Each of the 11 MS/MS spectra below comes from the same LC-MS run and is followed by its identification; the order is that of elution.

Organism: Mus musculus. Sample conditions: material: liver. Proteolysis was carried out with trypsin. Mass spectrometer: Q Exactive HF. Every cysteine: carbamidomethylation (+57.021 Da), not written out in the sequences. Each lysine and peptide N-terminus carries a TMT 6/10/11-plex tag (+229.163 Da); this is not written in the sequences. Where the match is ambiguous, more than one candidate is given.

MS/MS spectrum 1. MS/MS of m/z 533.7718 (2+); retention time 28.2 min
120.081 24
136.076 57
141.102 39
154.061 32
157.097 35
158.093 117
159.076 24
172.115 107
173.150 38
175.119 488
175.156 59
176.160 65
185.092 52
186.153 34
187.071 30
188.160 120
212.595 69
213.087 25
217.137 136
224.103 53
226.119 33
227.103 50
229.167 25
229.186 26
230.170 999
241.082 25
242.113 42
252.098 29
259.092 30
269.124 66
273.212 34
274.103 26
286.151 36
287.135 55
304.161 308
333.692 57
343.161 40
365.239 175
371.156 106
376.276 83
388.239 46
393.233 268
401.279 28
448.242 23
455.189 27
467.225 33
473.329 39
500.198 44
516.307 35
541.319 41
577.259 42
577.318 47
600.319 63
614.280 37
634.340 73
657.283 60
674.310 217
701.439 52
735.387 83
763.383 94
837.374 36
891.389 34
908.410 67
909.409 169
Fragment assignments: y1 = 175.12; y2 = 304.16; y5 = 577.26; y6 = 674.31; b1 = 393.23; b3 = 577.32; b4 = 634.34; b5 = 763.38; y1-NH3 = 158.09; y2-H2O = 286.15; y2-NH3 = 287.14; y6-NH3 = 657.28; a1 = 365.24; a5 = 735.39; internal PSG-H2O = 224.10; internal PSG = 242.11; internal SGE = 274.10; internal PSGE = 371.16; internal PSGEE = 500.20; Y immonium = 136.08; whole tag = 230.17
Interpretation: YPSGEER (0.99)
Share of listed intensity explained: 62%
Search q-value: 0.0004
From protein: NADH dehydrogenase [ubiquinone] iron-sulfur protein 8, mitochondrial (Ndufs8, Q8K3J1)
Taxon: Mus musculus

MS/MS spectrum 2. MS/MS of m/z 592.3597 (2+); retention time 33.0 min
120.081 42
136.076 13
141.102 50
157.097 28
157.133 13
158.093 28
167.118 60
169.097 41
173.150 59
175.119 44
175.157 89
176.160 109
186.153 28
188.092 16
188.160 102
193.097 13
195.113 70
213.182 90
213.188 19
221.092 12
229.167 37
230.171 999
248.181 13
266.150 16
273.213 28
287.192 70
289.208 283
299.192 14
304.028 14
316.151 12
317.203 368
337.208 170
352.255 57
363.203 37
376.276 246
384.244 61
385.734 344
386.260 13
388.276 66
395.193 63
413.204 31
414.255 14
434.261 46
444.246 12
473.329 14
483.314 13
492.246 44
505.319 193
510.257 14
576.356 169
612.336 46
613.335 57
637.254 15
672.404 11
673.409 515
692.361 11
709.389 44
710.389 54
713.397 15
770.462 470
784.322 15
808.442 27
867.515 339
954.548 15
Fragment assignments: y1 = 376.28; y2 = 505.32; y3 = 576.36; y4 = 673.41; y4(2+) = 337.21; y5 = 770.46; y5(2+) = 385.73; y6 = 867.52; y6(2+) = 434.26; b1 = 317.20; b2 = 414.26; b6 = 808.44; a1 = 289.21; a2 = 386.26; a3 = 483.31; internal PA-CO = 141.10; internal PP-CO = 167.12; internal PA = 169.10; internal PP = 195.11; internal PPA = 266.15; internal PPPA = 363.20; internal PPAE = 395.19; internal PPPAE = 492.25; whole tag = 230.17
Interpretation: SPPPAEK (0.99)
Share of listed intensity explained: 76%
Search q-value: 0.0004

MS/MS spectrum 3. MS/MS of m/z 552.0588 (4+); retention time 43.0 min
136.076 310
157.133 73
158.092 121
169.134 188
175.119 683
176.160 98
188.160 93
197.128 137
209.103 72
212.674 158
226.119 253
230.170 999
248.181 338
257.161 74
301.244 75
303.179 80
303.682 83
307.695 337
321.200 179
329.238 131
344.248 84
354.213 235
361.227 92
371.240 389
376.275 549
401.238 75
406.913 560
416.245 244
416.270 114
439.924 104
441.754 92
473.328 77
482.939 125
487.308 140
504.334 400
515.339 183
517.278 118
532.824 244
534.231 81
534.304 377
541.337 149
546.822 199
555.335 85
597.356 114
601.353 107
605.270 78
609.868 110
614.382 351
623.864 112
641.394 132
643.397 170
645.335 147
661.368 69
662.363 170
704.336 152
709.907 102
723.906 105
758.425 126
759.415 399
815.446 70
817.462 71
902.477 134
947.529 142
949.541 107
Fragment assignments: y1 = 175.12; y3 = 371.24; y4 = 534.30; y5 = 662.36; y6 = 759.42; b3 = 614.38; b3(2+) = 307.70; b7(2+) = 555.34; b8(2+) = 623.86; b8(3+) = 416.25; b9(3+) = 439.92; b10(2+) = 723.91; b10(3+) = 482.94; y1-NH3 = 158.09; y2-NH3 = 257.16; y3-NH3 = 354.21; y4-NH3 = 517.28; y5-NH3 = 645.34; b3-NH3 = 597.36; b5-NH3(2+) = 441.75; b7-NH3(2+) = 546.82; internal PV-CO = 169.13; internal PV = 197.13; internal HA = 209.10; internal PQ = 226.12; Y immonium = 136.08; whole tag = 230.17
Interpretation: RLDERPIHAEPQYPVR (0.99)
Share of listed intensity explained: 54%
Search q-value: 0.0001
From protein: Cadherin-2 (Cdh2, P15116)
Taxon: Mus musculus

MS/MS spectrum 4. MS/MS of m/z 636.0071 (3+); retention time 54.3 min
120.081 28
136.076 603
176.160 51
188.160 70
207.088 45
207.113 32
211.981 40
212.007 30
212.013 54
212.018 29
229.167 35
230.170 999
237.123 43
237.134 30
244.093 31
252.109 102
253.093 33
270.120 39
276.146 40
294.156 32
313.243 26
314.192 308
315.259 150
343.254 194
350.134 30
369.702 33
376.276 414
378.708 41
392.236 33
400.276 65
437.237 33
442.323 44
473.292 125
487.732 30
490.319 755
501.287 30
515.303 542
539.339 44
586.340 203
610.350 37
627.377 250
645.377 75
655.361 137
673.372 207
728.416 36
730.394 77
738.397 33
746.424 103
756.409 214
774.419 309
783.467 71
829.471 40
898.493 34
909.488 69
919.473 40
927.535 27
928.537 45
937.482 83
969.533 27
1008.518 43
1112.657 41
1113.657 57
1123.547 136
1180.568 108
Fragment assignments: y1 = 376.28; y2 = 490.32; y3 = 627.38; y3(2+) = 314.19; y5 = 783.47; y5(2+) = 392.24; y6 = 898.49; y7 = 969.53; b1 = 343.25; b2 = 400.28; b3 = 515.30; b4 = 586.34; b5 = 673.37; b6 = 774.42; b7 = 937.48; b8 = 1008.52; b9 = 1123.55; b10 = 1180.57; y2-NH3 = 473.29; y3-NH3 = 610.35; b5-H2O = 655.36; b6-H2O = 756.41; b7-H2O = 919.47; a1 = 315.26; a5 = 645.38; a6 = 746.42; a7 = 909.49; internal VH = 237.13; internal GDA = 244.09; internal HN = 252.11; internal GVH = 294.16; internal YAD = 350.13; Y immonium = 136.08; whole tag = 230.17
Interpretation: LGDASTYADGVHNK (0.99)
Share of listed intensity explained: 84%
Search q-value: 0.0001
From protein: Apolipoprotein A-IV (Apoa4, P06728)
Taxon: Mus musculus

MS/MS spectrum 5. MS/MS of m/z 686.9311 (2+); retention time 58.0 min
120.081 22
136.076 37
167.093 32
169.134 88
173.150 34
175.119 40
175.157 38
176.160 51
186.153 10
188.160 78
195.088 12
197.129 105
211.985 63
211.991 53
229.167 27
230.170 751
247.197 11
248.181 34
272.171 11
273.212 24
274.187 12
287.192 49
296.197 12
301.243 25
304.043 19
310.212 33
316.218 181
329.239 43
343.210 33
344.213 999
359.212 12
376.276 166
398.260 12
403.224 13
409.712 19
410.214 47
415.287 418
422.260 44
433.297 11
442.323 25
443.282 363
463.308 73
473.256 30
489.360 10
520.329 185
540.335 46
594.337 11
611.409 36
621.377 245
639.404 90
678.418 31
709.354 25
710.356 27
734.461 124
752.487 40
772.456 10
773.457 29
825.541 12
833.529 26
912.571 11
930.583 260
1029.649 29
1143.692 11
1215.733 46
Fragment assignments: y1 = 376.28; y2 = 463.31; y3 = 520.33; y4 = 621.38; y5 = 734.46; y6 = 833.53; y7 = 930.58; y8 = 1029.65; b1 = 344.21; b2 = 443.28; b3 = 540.34; b4 = 639.40; b5 = 752.49; y7-H2O = 912.57; a1 = 316.22; a2 = 415.29; a4 = 611.41; parent-NH3(2+) = 678.42; internal VP-CO = 169.13; internal VP = 197.13; internal VPV = 296.20; internal PVI = 310.21; whole tag = 230.17
Interpretation: NVPVITGSK (0.99)
Share of listed intensity explained: 79%
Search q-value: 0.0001
From protein: Prohibitin 1 (Phb1, P67778)
Taxon: Mus musculus

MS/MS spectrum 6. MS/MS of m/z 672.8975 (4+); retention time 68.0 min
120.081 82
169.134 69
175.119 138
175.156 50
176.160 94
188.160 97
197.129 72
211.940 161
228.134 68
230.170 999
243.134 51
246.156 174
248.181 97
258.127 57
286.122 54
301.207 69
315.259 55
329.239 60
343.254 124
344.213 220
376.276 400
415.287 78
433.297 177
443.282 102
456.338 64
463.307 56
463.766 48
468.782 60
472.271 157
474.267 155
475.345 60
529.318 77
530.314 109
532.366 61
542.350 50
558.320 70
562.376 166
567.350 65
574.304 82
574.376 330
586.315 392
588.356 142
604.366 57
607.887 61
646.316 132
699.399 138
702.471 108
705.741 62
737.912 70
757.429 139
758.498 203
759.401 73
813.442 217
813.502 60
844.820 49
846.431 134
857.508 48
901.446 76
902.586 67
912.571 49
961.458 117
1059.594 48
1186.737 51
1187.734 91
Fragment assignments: y1 = 376.28; y3 = 574.38; y6(2+) = 567.35; y9(2+) = 737.91; b1 = 343.25; b2 = 456.34; b5 = 857.51; b6(2+) = 607.89; b12(3+) = 705.74; a1 = 315.26; whole tag = 230.17
Interpretation: ILSQWKPEDSKDPTK (0.99)
Share of listed intensity explained: 29%
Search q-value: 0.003
From protein: Kynurenine/alpha-aminoadipate aminotransferase, mitochondrial (Aadat, Q9WVM8)
Taxon: Mus musculus

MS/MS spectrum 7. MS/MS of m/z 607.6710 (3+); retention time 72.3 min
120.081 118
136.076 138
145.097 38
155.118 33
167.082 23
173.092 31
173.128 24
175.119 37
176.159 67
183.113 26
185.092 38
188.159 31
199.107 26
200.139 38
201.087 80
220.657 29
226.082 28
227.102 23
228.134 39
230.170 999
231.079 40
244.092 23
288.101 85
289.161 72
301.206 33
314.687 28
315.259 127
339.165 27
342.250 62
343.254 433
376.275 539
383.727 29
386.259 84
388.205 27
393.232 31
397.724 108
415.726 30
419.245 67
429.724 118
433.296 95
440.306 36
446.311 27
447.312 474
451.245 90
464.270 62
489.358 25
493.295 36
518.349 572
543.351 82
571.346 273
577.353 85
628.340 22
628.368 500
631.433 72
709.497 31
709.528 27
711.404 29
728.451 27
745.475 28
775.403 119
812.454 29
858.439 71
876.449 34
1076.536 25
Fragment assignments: y1 = 376.28; y2 = 447.31; y3 = 518.35; y4 = 631.43; y5 = 745.48; b1 = 343.25; b2 = 440.31; b3 = 571.35; b4 = 628.37; b5 = 775.40; b6 = 876.45; b8 = 1076.54; y5-NH3 = 728.45; b5-CH4SO = 711.40; b6-CH4SO = 812.45; b6-H2O = 858.44; a1 = 315.26; a3 = 543.35; internal TA-CO = 145.10; internal TA = 173.09; internal NL-CO = 200.14; internal AE = 201.09; internal EN-H2O = 226.08; internal NL = 228.13; internal EN = 244.09; whole tag = 230.17
Interpretation: LPMGM[Oxidation]TAENLAAK (0.99)
Share of listed intensity explained: 71%
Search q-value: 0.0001
From protein: 3-ketoacyl-CoA thiolase, mitochondrial (Acaa2, Q8BWT1)
Taxon: Mus musculus

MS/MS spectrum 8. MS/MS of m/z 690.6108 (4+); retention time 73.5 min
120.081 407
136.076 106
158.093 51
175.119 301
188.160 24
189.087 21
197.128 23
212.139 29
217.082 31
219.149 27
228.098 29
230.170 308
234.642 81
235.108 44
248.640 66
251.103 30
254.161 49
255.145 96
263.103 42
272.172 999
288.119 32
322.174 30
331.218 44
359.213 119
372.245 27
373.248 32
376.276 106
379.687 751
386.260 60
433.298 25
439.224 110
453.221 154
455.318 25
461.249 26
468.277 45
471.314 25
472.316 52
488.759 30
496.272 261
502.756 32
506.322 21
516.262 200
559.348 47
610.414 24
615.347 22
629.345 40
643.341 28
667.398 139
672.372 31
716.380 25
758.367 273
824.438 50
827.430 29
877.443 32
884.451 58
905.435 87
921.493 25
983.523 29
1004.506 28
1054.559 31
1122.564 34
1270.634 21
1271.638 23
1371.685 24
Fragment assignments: y1 = 175.12; y2 = 272.17; b1 = 359.21; b2 = 496.27; b2(2+) = 248.64; b3 = 643.34; b3(2+) = 322.17; b4 = 758.37; b4(2+) = 379.69; b5 = 905.44; b5(2+) = 453.22; b6 = 1004.51; b6(2+) = 502.76; y1-NH3 = 158.09; y2-H2O = 254.16; y2-NH3 = 255.15; a1 = 331.22; a2 = 468.28; a3 = 615.35; a5 = 877.44; internal TS = 189.09; internal SE = 217.08; internal FD-CO = 235.11; internal FD = 263.10; internal SEA = 288.12; internal PK = 455.32; internal PKPD = 667.40; internal GCPK = 672.37; F immonium = 120.08; whole tag = 230.17
Interpretation: EHFDFVLTSEAVGCPKPDPR (0.90)
Share of listed intensity explained: 75%
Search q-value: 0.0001
From protein: Haloacid dehalogenase-like hydrolase domain-containing protein 3 (Hdhd3, Q9CYW4)
Taxon: Mus musculus

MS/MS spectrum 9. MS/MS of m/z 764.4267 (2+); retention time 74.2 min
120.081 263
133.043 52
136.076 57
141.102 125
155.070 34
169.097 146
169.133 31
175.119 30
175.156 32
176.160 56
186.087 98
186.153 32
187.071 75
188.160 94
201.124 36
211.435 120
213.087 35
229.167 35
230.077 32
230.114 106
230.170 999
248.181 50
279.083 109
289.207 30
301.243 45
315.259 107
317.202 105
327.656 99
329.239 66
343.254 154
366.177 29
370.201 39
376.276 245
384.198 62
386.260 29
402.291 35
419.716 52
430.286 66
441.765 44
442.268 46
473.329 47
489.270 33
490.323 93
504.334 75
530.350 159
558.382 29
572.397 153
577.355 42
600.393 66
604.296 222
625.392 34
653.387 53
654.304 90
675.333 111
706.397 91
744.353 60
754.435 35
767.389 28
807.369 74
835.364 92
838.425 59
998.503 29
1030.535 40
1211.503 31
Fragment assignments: y1 = 376.28; y3 = 530.35; b1 = 317.20; b2 = 430.29; b3 = 577.36; b4 = 706.40; b6 = 998.50; a1 = 289.21; a2 = 402.29; F immonium = 120.08; Y immonium = 136.08; whole tag = 230.17
Interpretation: SIFEYEPGK (0.98)
Share of listed intensity explained: 38%
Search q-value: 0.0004
From protein: Sorbin and SH3 domain-containing protein 2 (Sorbs2, Q3UTJ2)
Taxon: Mus musculus

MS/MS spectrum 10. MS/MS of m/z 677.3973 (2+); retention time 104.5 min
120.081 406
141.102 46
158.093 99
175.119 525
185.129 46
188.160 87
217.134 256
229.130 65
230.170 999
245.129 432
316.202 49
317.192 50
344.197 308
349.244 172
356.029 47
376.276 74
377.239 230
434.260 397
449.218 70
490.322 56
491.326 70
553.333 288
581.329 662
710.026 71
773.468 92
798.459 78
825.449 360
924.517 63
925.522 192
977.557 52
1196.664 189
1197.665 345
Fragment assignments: y1 = 175.12; y3 = 317.19; y7 = 773.47; y9 = 977.56; b1 = 377.24; b2 = 434.26; b3 = 581.33; b5 = 825.45; b6 = 924.52; y1-NH3 = 158.09; y2-NH3 = 229.13; a1 = 349.24; a3 = 553.33; internal LA = 185.13; internal FP-CO = 217.13; internal FP = 245.13; internal PFV = 344.20; internal GFPF = 449.22; F immonium = 120.08; whole tag = 230.17
Interpretation: FGFPFVLAAR (0.99)
Share of listed intensity explained: 81%
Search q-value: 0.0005
From protein: 2-oxo-4-hydroxy-4-carboxy-5-ureidoimidazoline decarboxylase (Urad, Q283N4)
Taxon: Mus musculus

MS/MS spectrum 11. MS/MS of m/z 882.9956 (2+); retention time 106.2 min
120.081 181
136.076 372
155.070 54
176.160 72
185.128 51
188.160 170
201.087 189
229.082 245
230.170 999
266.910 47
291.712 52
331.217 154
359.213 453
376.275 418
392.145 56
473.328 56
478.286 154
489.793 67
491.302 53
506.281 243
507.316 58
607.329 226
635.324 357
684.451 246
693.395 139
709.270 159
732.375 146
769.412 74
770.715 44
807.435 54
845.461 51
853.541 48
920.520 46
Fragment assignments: y1 = 376.28; y2 = 507.32; y3 = 693.40; y4 = 807.44; y5 = 920.52; b1 = 359.21; b2 = 506.28; b3 = 635.32; b4 = 732.38; b5 = 845.46; a1 = 331.22; a2 = 478.29; a3 = 607.33; F immonium = 120.08; whole tag = 230.17
Interpretation: EFEPLLNWMK (0.99)
Share of listed intensity explained: 64%
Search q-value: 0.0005
From protein: Endoplasmin (Hsp90b1, P08113)
Taxon: Mus musculus